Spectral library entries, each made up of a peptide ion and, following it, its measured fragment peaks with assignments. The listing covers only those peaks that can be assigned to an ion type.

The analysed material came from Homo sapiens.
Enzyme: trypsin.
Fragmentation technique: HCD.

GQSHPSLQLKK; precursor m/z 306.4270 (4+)
110.071 54 immonium H
129.102 100 y1-H2O
130.086 31 y1-NH3
147.112 37 y1
169.060 24 b2-NH3
186.086 13 b2
250.164 8 y4-NH3++
257.196 9 y2-H2O
271.844 75 y7+++
275.207 23 y2
329.180 11 int(SLQ)
358.736 25 y6++
388.291 31 y3
398.255 8 y7-H2O++
398.752 9 y7-NH3++
407.262 60 y7++
426.234 18 int(PSLQ)
498.338 14 y4-H2O
499.323 38 y4-NH3
516.349 22 y4
629.433 14 y5
716.464 35 y6
Confidence: near certain

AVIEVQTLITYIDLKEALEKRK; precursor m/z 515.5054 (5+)
129.103 28 y1-H2O
136.076 38 immonium Y
143.118 100 a2
171.113 32 b2
187.144 45 int(TL-CO)
197.129 8 int(TL-H2O)
215.139 53 int(TL)
237.124 54 int(TY-CO)
242.187 8 int(LK)
243.134 44 int(IE)
265.119 19 int(TY)
303.215 17 y2
342.203 14 int(VIE)
372.236 9 y9+++
392.182 11 int(YID)
413.244 15 b4
431.311 28 y3
442.266 5 int(VQTL)
501.311 13 y8++
502.628 10 y12+++
512.309 13 b5
536.313 5 y13+++
557.851 29 y9++
560.351 13 y4
615.365 40 y10++
662.896 5 y11-H2O++
671.907 67 y11++
744.477 26 y6
753.439 47 y12++
803.963 58 y13++
860.508 23 y14++
873.522 35 y7
1001.604 15 y8
1114.695 5 y9
1229.736 8 y10
Confidence: near certain

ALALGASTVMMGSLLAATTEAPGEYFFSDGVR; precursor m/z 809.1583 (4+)
120.082 29 immonium F
136.077 19 immonium Y
155.083 19 int(PG)
157.135 30 a2
158.093 6 y1-NH3
175.120 25 y1
185.094 10 int(TT-H2O)
185.130 40 b2
201.088 5 int(EA)
203.104 6 int(TT)
226.120 5 int(APG)
231.099 8 int(TE)
242.152 6 int(ALG)
256.167 42 b3
284.126 42 int(PGE)
302.136 7 int(TEA)
313.190 10 int(ALGA)
331.211 99 y3
341.257 8 a4
350.137 5 int(GEY)
355.163 6 int(EAPG)
369.252 7 b4
419.196 7 int(STVM)
446.239 16 y4
447.190 17 int(PGEY)
469.317 6 a6
497.312 14 b6
533.272 60 y5
594.257 4 int(PGEYF)
637.300 30 y11++
662.330 5 y6-H2O
667.383 4 b8-H2O
672.819 6 y12++
680.340 100 y6
766.454 11 b9-H2O
784.467 5 b9
827.410 52 y7
897.491 7 b10-H2O
915.504 7 b10
990.475 34 y8
1119.526 7 y9
1172.590 8 b13-H2O
1176.541 11 y10
1273.594 35 y11
1344.628 5 y12
Confidence: near certain

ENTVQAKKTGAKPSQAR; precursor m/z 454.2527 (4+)
101.071 14 immonium Q
102.055 19 a1
173.129 34 int(TV-CO)
175.119 11 y1
200.139 12 int(AK)
201.123 5 int(TV)
226.083 23 b2-H2O
228.135 4 int(VQ)
246.155 5 y2
257.198 4 int(KK)
279.654 33 y5++
327.128 11 b3-H2O
329.180 3 int(TVQ)
407.728 12 y8++
414.912 3 y12+++
426.195 3 b4-H2O
449.753 3 parent-H2O++++
457.599 3 y13+++
458.255 23 y9++
461.246 18 y4
490.621 11 y14+++
522.300 17 y10++
524.304 6 y15+++
558.300 100 y5
586.347 5 y11++
621.865 14 y12++
668.378 4 y6-H2O
685.892 13 y13++
814.456 7 y8
Confidence: near certain

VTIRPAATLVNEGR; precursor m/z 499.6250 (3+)
102.056 18 immonium E
112.088 19 immonium R-NH3
141.102 13 int(PA-CO)
158.093 31 y1-NH3
169.098 13 int(PA)
173.129 28 a2
175.120 67 y1
187.144 28 int(TI-CO)
197.129 13 int(TI-H2O)
201.124 21 b2
215.115 10 y2-NH3
215.140 11 int(TI)
216.098 13 int(NE-CO)
226.083 5 int(NE-H2O)
232.141 72 y2
244.093 12 int(NE)
361.188 18 y3
371.241 6 int(TIR)
458.199 29 y4-NH3
470.307 18 b4
475.228 100 y4
557.272 5 y5-NH3
574.296 93 y5
638.398 10 b6
648.871 15 y12++
681.442 30 a7
687.380 30 y6
690.887 6 y13-NH3++
699.400 21 y13++
709.436 29 b7
782.489 29 a8
792.474 55 b8-H2O
810.486 43 b8
895.572 35 a9
923.568 21 b9
1027.547 16 y10
Confidence: near certain